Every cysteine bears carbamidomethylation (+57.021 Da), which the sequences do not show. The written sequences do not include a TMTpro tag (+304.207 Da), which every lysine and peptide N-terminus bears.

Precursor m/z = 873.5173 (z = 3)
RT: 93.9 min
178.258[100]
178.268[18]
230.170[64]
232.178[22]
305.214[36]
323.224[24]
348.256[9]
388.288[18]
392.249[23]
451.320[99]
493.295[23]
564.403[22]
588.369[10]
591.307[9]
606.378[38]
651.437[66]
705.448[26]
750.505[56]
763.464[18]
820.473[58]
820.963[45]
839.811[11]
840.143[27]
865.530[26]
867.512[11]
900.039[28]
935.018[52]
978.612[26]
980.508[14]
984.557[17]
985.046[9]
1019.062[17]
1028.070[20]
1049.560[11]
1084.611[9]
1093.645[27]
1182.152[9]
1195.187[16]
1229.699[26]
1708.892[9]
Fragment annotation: 451.320 is y1, 564.403 is y2, 651.437 is y3, 750.505 is y4, 865.530 is y5, 978.612 is y6, 1093.645 is y7, 900.039 is y10++, 392.249 is b1, 493.295 is b2, 606.378 is b3, 705.448 is b4, 820.473 is b5, 980.508 is b6, 820.963 is b9++, 935.018 is b11++, 984.557 is b12++, 1028.070 is b13++, 1084.611 is b14++, 588.369 is b3-H2O, 1019.062 is b13-H2O++, 867.512 is precursor-H2O+++, 305.214 is tag ion
Best hit: STIVDCLKDLDVSIK
Certainty: near certain, 99%
Elemental formula: C97[13C]21H203N21[15N]6O35S; Calculated monoisotopic mass: 2617.5182 Da; Bond coverage: 13 of 14; Taxon: Mus musculus; Residues the ladder does not order: L7-K8

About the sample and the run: Sample source (organism): Mus musculus. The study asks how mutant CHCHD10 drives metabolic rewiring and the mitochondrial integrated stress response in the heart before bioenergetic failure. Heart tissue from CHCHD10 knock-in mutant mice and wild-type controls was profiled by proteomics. Experimental condition: material: heart. Digestion of the proteins employed trypsin. Acquisition details: instrument Orbitrap Fusion Lumos, fragmentation HCD.